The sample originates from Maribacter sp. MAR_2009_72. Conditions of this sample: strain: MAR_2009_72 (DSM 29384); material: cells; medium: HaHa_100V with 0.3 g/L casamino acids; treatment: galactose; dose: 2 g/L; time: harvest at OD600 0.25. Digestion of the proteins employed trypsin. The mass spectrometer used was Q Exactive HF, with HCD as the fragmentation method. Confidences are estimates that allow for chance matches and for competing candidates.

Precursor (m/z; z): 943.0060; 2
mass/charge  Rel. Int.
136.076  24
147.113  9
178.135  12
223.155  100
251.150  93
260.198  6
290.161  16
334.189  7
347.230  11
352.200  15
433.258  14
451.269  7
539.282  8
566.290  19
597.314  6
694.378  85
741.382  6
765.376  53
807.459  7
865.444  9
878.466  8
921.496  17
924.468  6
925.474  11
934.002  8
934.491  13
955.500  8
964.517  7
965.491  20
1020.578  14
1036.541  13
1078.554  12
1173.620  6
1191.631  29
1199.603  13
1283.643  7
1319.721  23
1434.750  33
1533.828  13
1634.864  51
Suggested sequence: HITVN[Deamidated]GELVNIPSYSLK (confidence 0.50); alternatively HITVN[Deamidated]GEIVNIPSYSLK (confidence 0.50)
Observed mass: 1883.997 Da
Fragment matches (best match):
136.076 → Imm-Y
147.113 → y1
223.155 → a2
251.150 → b2
260.198 → y2
334.189 → b3-H2O
347.230 → y3
352.200 → b3
433.258 → b4-H2O
451.269 → b4
566.290 → b5
597.314 → y5
694.378 → y6
807.459 → y7
865.444 → b8
921.496 → y8
934.002 → parent-H2O 2+
934.491 → parent-NH3 2+
964.517 → b9
1020.578 → y9
1078.554 → b10
1173.620 → b11-H2O
1191.631 → b11
1319.721 → y12
1434.750 → y13
1533.828 → y14
1634.864 → y15